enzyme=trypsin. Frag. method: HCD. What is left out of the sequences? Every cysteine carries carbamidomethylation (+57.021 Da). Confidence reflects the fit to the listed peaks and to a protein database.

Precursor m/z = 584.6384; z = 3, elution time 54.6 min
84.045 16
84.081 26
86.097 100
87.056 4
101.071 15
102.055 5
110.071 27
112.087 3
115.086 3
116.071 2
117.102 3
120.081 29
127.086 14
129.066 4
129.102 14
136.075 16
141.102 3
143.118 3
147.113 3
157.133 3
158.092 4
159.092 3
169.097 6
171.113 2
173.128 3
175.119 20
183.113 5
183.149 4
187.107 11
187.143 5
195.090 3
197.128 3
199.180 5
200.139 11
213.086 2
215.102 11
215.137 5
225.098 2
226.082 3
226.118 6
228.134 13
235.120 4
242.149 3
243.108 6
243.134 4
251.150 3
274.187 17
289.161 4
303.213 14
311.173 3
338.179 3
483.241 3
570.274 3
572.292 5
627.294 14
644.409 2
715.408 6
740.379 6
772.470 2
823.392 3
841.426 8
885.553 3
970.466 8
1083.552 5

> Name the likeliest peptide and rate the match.
VDVQNIIETLGSGHGGR
Est. probability: 99%
Next best: none found

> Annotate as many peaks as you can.
imm. E-H2O 84.045, imm. L/I 86.097, imm. N 87.056, imm. Q 101.071, imm. E 102.055, imm. H 110.071, imm. R-NH3 112.087, internal-LG-CO 143.118, y1-NH3 158.092, internal-LG 171.113, y1 175.119, a2 187.107, internal-TL-CO 187.143, internal-TL-H2O 197.128, internal-VQ-CO 200.139, b2 215.102, internal-TL 215.137, internal-VQ 228.134, internal-QN 243.108, internal-IE 243.134, y3 289.161, y5 483.241, y6 570.274, y7 627.294, y8 740.379, y9 841.426, y10 970.466, y11 1083.552

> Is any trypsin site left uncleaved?
Missed cleavages: none.

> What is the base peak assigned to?
It is imm. L/I at m/z 86.097: the immonium ion of leucine or isoleucine.

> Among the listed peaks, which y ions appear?
y1, y3, y5, y6, y7, y8, y9, y10 and y11.

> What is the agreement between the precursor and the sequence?
theoretical_mz=584.6393; error=-1.6 ppm.